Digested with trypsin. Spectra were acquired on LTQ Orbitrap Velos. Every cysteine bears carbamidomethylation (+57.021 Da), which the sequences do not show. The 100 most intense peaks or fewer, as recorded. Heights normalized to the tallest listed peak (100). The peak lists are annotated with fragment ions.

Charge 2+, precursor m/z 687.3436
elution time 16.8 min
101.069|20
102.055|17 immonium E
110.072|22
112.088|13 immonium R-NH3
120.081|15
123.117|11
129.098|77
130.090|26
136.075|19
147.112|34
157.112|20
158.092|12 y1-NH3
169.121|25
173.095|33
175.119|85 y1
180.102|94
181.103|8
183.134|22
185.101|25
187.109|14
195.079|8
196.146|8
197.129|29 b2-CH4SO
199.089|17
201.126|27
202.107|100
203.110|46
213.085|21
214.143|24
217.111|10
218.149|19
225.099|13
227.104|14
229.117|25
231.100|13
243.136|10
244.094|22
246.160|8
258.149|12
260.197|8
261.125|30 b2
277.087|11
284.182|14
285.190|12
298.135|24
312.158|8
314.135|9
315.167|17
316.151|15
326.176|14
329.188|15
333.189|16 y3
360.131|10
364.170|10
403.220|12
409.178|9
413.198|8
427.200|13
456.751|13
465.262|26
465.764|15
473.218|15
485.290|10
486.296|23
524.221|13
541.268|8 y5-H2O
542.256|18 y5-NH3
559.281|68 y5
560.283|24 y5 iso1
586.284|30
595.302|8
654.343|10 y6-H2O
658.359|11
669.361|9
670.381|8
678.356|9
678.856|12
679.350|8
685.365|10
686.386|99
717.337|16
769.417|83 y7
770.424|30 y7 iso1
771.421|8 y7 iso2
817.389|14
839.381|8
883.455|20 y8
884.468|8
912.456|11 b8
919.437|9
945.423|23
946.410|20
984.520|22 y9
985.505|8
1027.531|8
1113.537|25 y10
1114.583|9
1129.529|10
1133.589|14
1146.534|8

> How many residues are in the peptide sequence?
Its length is 12 residues.

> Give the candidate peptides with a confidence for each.
- LM[+15.9949]ETNPIPEASR | 0.99

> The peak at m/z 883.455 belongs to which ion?
The annotation at m/z 883.455 is y8, which stands for the last 8 residues (NPIPEASR), charge 1+.

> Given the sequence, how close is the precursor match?
Expected m/z 687.3401; deviation +5.1 ppm.

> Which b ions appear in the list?
b2 and b8.

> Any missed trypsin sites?
Zero.